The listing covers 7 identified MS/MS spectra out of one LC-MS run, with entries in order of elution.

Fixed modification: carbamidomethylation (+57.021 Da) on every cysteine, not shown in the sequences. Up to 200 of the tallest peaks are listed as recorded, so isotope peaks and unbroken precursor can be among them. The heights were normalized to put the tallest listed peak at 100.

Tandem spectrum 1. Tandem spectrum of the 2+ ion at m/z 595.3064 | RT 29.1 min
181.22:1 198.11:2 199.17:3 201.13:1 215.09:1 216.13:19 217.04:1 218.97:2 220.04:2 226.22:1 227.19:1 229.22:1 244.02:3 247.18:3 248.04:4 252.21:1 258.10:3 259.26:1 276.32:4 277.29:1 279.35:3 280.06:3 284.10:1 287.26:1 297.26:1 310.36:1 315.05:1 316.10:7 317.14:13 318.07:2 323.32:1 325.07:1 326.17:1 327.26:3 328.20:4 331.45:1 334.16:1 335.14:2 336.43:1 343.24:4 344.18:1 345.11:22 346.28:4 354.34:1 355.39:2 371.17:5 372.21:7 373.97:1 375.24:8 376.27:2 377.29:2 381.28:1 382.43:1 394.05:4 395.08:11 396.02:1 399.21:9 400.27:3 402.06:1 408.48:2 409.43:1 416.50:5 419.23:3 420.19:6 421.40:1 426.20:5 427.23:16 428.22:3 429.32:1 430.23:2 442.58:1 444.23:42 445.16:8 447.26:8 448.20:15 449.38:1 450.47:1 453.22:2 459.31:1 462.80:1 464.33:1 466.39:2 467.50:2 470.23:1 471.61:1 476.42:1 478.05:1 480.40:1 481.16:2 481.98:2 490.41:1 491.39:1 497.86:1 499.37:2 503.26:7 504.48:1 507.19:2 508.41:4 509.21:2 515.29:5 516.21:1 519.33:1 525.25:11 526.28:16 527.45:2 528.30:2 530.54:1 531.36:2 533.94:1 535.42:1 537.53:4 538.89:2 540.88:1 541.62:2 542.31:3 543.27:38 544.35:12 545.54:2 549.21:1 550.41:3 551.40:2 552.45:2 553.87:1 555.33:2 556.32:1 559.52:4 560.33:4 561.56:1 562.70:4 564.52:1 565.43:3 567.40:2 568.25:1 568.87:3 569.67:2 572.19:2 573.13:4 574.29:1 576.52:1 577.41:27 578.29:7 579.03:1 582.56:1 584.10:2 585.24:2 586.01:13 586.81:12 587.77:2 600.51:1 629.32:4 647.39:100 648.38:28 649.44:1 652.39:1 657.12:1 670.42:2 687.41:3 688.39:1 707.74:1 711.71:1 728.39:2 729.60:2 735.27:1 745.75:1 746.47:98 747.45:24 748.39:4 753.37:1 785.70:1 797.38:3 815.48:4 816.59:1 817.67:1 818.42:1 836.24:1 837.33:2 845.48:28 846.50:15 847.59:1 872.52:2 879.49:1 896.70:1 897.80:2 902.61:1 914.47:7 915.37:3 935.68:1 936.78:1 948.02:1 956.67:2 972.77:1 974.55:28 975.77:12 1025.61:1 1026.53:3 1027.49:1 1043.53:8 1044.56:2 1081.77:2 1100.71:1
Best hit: TNEVVGSQVEK 99%
Calculated monoisotopic mass: 1188.5986 Da; Bond coverage: 8 of 10; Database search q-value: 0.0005
Peak assignments:
- 276.32: y2
- 375.24: y3
- 503.26: y4
- 647.39: y6
- 746.47: y7
- 845.48: y8
- 974.55: y9
- 216.13: b2
- 345.11: b3
- 444.23: b4
- 543.27: b5
- 687.41: b7
- 815.48: b8
- 914.47: b9
- 1043.53: b10
- 629.32: y6-H2O
- 199.17: b2-NH3
- 328.20: b3-NH3
- 426.20: b4-H2O
- 427.23: b4-NH3
- 525.25: b5-H2O
- 526.28: b5-NH3
- 670.42: b7-NH3
- 797.38: b8-H2O
- 1026.53: b10-NH3
- 317.14: a3
- 515.29: a5
- 376.27: y3 isotope
- 428.22: b4-NH3 isotope
- 445.16: b4 isotope
- 527.45: b5-NH3 isotope
- 544.35: b5 isotope
- 648.38: y6 isotope
- 688.39: b7 isotope
- 747.45: y7 isotope
- 816.59: b8 isotope
- 846.50: y8 isotope
- 915.37: b9 isotope
- 1027.49: b10-NH3 isotope
- 1044.56: b10 isotope

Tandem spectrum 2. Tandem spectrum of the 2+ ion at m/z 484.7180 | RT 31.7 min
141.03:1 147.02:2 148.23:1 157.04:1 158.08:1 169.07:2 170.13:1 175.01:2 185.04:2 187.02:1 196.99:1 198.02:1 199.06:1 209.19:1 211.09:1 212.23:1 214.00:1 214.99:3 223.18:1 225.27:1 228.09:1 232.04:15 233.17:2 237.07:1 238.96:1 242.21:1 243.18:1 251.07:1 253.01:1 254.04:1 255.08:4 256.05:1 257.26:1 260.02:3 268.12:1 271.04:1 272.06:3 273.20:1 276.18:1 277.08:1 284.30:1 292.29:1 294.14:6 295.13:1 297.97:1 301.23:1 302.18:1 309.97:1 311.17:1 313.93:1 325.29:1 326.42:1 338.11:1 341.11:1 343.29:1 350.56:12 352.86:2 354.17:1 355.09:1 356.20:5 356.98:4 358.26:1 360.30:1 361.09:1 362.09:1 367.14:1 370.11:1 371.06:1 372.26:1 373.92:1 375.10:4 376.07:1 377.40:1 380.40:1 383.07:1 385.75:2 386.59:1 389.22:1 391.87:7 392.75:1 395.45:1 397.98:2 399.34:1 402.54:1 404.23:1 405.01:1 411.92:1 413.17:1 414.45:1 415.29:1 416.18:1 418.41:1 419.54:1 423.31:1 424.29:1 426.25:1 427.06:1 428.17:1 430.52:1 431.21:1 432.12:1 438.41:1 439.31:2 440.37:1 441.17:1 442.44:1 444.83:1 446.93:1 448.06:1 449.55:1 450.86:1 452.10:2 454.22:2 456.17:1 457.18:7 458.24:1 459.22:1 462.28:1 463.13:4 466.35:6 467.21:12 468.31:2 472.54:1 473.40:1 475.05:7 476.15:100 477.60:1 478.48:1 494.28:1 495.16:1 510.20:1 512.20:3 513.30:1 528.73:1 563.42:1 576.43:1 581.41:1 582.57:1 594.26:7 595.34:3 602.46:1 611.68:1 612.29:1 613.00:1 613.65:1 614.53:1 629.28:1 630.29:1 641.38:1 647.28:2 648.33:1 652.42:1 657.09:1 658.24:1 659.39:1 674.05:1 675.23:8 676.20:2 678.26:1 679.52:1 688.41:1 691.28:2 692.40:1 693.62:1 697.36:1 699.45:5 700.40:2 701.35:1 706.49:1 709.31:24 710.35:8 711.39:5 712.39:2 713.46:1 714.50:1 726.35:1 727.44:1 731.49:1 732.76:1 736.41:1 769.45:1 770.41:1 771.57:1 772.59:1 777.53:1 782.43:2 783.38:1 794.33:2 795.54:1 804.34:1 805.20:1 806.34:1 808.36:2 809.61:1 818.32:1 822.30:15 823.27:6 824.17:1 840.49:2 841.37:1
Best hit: CVDHYFK 99%
Calculated monoisotopic mass: 967.4222 Da; Bond coverage: 6 of 6; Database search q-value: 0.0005
Peak assignments:
- 147.02: y1
- 294.14: y2
- 457.18: y3
- 594.26: y4
- 709.31: y5
- 808.36: y6
- 260.02: b2
- 375.10: b3
- 512.20: b4
- 675.23: b5
- 822.30: b6
- 691.28: y5-H2O
- 232.04: a2
- 476.15: p-H2O++
- 376.07: b3 isotope
- 458.24: y3 isotope
- 513.30: b4 isotope
- 595.34: y4 isotope
- 676.20: b5 isotope
- 692.40: y5-H2O isotope
- 710.35: y5 isotope
- 823.27: b6 isotope

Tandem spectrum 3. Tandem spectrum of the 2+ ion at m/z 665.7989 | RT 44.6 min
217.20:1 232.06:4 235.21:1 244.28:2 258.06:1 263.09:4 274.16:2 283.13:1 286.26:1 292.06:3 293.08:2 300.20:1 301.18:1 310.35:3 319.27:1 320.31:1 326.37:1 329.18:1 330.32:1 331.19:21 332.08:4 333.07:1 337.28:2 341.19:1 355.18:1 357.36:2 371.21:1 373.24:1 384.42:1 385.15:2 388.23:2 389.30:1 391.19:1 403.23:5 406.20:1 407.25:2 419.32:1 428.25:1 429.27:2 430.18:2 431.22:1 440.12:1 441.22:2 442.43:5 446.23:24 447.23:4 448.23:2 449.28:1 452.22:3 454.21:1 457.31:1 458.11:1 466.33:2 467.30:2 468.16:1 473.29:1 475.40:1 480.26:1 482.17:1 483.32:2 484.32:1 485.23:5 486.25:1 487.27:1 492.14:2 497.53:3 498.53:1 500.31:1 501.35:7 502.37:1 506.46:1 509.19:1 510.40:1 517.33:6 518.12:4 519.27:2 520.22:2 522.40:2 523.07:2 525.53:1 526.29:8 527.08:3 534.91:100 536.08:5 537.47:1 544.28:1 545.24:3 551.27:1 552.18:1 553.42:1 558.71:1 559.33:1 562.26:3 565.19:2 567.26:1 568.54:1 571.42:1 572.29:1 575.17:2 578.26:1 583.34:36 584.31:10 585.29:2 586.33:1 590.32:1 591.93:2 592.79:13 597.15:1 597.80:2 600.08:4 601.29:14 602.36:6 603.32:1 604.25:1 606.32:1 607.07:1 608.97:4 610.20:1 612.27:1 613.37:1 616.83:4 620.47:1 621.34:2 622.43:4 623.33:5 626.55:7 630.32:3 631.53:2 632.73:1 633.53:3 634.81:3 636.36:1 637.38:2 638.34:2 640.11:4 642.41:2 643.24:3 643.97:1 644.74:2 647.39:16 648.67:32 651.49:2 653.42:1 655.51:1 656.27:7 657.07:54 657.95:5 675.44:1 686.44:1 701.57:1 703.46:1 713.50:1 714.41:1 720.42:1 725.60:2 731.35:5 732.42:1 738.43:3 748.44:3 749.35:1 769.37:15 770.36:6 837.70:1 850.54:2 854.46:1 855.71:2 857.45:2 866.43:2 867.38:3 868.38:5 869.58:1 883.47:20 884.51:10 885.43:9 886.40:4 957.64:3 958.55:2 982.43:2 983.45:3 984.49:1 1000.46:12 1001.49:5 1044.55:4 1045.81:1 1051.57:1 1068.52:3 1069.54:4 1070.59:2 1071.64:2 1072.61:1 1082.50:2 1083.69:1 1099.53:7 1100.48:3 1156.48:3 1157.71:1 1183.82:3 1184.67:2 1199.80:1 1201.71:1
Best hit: FDGQNWHDVGR 99%
Calculated monoisotopic mass: 1329.5850 Da; Bond coverage: 8 of 10; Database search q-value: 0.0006
Peak assignments:
- 331.19: y3
- 446.23: y4
- 583.34: y5
- 769.37: y6
- 883.47: y7
- 1068.52: y9
- 534.91: y9++
- 263.09: b2
- 448.23: b4
- 562.26: b5
- 748.44: b6
- 885.43: b7
- 1000.46: b8
- 1099.53: b9
- 1156.48: b10
- 430.18: b4-H2O
- 545.24: b5-NH3
- 731.35: b6-NH3
- 867.38: b7-H2O
- 868.38: b7-NH3
- 982.43: b8-H2O
- 983.45: b8-NH3
- 1082.50: b9-NH3
- 657.07: p-H2O++
- 447.23: y4 isotope
- 584.31: y5 isotope
- 732.42: b6-NH3 isotope
- 749.35: b6 isotope
- 770.36: y6 isotope
- 884.51: y7 isotope
- 886.40: b7 isotope
- 984.49: b8-NH3 isotope
- 1001.49: b8 isotope
- 1083.69: b9-NH3 isotope
- 1100.48: b9 isotope

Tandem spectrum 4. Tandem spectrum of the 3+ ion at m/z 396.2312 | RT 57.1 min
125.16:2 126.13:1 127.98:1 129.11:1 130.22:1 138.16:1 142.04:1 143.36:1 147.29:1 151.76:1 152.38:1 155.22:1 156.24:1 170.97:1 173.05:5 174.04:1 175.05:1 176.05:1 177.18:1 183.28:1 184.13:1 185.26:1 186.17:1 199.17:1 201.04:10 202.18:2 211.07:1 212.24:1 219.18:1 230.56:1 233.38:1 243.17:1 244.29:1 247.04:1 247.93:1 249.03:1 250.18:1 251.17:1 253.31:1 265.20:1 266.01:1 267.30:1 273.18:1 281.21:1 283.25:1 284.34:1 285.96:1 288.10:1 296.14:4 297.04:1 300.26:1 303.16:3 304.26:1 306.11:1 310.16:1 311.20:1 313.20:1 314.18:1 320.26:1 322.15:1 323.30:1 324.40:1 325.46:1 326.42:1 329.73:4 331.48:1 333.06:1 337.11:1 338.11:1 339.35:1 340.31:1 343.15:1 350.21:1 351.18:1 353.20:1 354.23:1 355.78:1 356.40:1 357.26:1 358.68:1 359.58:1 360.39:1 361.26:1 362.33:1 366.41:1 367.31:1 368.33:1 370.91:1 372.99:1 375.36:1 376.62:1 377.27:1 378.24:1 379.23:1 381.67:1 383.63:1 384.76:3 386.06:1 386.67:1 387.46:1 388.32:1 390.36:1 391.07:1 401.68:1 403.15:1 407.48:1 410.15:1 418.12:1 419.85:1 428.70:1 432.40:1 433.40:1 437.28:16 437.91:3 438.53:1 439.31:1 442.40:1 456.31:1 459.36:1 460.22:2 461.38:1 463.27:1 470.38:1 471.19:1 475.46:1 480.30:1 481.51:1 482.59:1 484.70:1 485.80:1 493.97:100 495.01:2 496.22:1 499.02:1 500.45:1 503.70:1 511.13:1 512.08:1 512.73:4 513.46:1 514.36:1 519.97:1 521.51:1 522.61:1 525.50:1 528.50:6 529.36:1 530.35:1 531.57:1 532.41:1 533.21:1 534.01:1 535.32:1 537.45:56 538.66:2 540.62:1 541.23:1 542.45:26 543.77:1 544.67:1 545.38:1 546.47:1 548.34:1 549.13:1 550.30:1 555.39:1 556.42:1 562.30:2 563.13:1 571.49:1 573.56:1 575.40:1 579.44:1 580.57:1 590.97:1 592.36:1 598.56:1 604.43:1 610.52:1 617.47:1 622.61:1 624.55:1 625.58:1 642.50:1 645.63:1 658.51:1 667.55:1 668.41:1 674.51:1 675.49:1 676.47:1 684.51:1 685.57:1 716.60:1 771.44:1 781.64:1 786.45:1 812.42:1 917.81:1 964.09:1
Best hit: LSLAQEIEKR 99%
Calculated monoisotopic mass: 1185.6717 Da; Bond coverage: 4 of 9; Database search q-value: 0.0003
Peak assignments:
- 303.16: y2
- 437.28: y7++
- 493.97: y8++
- 537.45: y9++
- 201.04: b2
- 296.14: b3-H2O
- 173.05: a2

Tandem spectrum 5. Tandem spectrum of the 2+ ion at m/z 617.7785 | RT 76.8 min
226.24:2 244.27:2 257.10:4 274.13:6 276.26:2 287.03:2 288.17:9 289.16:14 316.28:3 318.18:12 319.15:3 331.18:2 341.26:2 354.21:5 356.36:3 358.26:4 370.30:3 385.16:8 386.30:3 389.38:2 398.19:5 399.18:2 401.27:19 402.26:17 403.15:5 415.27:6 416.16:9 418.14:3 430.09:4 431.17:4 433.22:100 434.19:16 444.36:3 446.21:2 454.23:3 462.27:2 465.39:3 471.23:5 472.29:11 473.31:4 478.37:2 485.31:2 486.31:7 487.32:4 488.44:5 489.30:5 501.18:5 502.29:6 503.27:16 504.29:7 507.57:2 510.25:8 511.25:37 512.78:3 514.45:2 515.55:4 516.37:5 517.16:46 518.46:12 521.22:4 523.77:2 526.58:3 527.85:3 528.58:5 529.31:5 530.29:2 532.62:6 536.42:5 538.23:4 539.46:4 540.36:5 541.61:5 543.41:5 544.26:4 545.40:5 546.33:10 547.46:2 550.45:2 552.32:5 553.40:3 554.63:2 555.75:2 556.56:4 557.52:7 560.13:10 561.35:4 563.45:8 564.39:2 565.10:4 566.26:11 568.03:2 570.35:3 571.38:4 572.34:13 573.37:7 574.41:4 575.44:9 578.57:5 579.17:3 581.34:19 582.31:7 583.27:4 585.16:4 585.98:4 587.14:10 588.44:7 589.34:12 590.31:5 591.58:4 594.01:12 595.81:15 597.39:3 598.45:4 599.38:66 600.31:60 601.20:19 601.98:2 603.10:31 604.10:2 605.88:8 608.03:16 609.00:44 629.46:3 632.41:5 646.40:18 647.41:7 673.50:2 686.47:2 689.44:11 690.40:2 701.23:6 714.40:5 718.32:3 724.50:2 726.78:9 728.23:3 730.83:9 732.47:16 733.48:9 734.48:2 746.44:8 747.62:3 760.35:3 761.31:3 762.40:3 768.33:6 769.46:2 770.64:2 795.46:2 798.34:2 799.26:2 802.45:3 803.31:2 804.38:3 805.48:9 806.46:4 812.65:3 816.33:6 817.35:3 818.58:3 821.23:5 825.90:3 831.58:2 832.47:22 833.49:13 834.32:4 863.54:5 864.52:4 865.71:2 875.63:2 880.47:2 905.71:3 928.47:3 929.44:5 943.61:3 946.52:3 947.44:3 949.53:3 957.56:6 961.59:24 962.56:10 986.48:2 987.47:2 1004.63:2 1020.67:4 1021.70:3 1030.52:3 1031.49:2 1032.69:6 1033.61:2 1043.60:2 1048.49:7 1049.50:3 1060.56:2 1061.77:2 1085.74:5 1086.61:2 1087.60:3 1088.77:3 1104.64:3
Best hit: WSEWEDLGGR 99%
Calculated monoisotopic mass: 1233.5415 Da; Bond coverage: 6 of 9; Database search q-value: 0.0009
Peak assignments:
- 289.16: y3
- 517.16: y5
- 646.40: y6
- 832.47: y7
- 961.59: y8
- 589.34: b4
- 718.32: b5
- 946.52: b7
- 1060.56: b9
- 385.16: b3-H2O
- 609.00: p-H2O++
- 590.31: b4 isotope
- 647.41: y6 isotope
- 962.56: y8 isotope

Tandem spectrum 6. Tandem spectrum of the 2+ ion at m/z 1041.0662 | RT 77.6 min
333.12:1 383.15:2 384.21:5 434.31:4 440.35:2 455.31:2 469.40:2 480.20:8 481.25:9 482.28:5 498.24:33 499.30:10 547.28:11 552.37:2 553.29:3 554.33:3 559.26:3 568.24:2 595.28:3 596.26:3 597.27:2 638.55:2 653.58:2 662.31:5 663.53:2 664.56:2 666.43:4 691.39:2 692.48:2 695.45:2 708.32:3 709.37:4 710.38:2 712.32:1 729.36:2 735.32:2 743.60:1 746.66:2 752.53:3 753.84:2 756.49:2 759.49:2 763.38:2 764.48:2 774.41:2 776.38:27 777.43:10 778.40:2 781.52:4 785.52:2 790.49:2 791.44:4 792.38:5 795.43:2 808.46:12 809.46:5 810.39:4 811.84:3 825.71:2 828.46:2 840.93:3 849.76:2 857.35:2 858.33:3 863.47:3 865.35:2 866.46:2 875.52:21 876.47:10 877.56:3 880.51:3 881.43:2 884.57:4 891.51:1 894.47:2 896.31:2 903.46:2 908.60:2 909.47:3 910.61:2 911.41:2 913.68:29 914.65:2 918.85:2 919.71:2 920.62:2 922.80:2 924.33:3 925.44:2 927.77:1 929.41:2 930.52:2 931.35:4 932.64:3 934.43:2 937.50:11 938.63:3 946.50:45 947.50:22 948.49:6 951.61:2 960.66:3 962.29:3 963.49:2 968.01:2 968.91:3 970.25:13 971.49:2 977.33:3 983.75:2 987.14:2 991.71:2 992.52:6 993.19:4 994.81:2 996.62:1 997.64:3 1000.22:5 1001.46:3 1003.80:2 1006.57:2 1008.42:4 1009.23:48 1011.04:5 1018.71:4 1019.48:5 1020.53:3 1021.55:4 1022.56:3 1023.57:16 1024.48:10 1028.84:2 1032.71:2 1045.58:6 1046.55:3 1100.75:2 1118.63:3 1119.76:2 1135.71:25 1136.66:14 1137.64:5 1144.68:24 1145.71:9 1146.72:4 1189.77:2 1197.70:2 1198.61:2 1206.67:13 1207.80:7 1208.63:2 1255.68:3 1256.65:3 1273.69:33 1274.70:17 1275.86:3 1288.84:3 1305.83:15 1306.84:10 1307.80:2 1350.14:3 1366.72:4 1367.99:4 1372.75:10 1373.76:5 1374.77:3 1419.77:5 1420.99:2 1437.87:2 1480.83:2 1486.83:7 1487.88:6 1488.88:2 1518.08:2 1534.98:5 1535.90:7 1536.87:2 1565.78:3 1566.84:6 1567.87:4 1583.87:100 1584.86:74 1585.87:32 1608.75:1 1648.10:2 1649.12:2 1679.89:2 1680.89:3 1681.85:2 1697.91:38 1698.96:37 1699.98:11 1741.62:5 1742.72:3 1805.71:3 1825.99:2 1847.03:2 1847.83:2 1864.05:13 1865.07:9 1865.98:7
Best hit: AALKNPNVEVVAVNDLTDAK 99%
Calculated monoisotopic mass: 2080.1164 Da; Bond coverage: 16 of 19; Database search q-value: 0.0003
Peak assignments:
- 434.31: y4
- 547.28: y5
- 662.31: y6
- 776.38: y7
- 875.52: y8
- 946.50: y9
- 1045.58: y10
- 1144.68: y11
- 1273.69: y12
- 1372.75: y13
- 1486.83: y14
- 1583.87: y15
- 1697.91: y16
- 913.68: y17++
- 970.25: y18++
- 384.21: b4
- 498.24: b5
- 709.37: b7
- 808.46: b8
- 937.50: b9
- 1135.71: b11
- 1206.67: b12
- 1305.83: b13
- 1419.77: b14
- 1534.98: b15
- 1864.05: b18
- 1255.68: y12-H2O
- 1256.65: y12-NH3
- 1566.84: y15-NH3
- 1679.89: y16-H2O
- 1680.89: y16-NH3
- 480.20: b5-H2O
- 481.25: b5-NH3
- 790.49: b8-H2O
- 791.44: b8-NH3
- 1118.63: b11-NH3
- 1288.84: b13-NH3
- 1847.03: b18-NH3
- 909.47: a9
- 499.30: b5 isotope
- 710.38: b7 isotope
- 777.43: y7 isotope
- 809.46: b8 isotope
- 876.47: y8 isotope
- 938.63: b9 isotope
- 947.50: y9 isotope
- 1046.55: y10 isotope
- 1119.76: b11-NH3 isotope
- 1136.66: b11 isotope
- 1145.71: y11 isotope
- 1207.80: b12 isotope
- 1274.70: y12 isotope
- 1306.84: b13 isotope
- 1373.76: y13 isotope
- 1487.88: y14 isotope
- 1567.87: y15-NH3 isotope
- 1584.86: y15 isotope
- 1681.85: y16-NH3 isotope
- 1698.96: y16 isotope
- 1847.83: b18-NH3 isotope
- 1865.07: b18 isotope

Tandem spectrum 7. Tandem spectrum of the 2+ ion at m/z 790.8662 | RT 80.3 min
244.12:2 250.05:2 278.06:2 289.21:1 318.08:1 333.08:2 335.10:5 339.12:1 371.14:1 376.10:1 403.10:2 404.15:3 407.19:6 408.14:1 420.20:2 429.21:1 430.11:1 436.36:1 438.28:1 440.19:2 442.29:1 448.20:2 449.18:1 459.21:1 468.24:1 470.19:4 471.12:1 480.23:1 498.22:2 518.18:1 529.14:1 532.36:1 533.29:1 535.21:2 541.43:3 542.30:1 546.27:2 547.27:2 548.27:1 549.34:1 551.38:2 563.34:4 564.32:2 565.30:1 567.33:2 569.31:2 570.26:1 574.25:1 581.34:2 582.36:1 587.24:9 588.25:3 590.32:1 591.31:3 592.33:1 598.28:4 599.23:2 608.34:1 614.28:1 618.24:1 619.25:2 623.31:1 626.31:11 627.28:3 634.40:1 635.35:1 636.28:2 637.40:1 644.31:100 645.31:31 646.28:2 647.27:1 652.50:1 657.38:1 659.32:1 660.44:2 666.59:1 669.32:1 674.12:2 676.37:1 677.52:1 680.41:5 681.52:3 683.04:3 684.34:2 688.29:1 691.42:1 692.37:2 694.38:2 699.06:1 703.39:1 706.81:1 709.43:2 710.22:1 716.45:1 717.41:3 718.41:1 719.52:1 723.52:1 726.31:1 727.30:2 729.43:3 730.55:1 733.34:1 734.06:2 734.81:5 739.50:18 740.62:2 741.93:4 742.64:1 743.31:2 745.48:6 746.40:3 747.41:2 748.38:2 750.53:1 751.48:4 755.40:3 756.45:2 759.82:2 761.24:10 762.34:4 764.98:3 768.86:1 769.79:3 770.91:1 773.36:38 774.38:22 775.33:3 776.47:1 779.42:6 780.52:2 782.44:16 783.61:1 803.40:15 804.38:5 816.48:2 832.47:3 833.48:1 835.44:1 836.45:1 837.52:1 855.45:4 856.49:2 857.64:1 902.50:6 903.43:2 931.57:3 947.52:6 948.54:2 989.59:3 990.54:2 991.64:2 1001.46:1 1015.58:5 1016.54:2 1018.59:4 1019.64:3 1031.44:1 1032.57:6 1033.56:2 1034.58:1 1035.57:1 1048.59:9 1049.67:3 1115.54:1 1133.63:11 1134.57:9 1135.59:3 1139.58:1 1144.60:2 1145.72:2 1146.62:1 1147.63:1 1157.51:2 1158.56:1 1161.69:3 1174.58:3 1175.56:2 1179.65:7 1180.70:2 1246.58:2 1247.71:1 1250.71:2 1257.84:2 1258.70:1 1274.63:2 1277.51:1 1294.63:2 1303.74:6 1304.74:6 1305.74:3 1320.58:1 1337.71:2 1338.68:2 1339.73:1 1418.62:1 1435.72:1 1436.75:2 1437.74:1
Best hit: NYGIDYYEGVYPK 90%
Calculated monoisotopic mass: 1579.7195 Da; Bond coverage: 7 of 12; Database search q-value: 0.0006
Peak assignments:
- 407.19: y3
- 692.37: y6
- 855.45: y7
- 1133.63: y9
- 1303.74: y11
- 278.06: b2
- 335.10: b3
- 1174.58: b10
- 1337.71: b11
- 1157.51: b10-NH3
- 420.20: a4
- 408.14: y3 isotope
- 856.49: y7 isotope
- 1134.57: y9 isotope
- 1158.56: b10-NH3 isotope
- 1175.56: b10 isotope
- 1304.74: y11 isotope
- 1338.68: b11 isotope

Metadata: The sample was taken from Thermaerobacillus caldiproteolyticus. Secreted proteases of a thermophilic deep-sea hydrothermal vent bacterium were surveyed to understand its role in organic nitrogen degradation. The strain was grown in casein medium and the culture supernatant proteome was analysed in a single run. Protease used: trypsin. Spectra were recorded on LTQ Orbitrap Elite using CID fragmentation. Fragment m/z values are accurate only to about 0.5.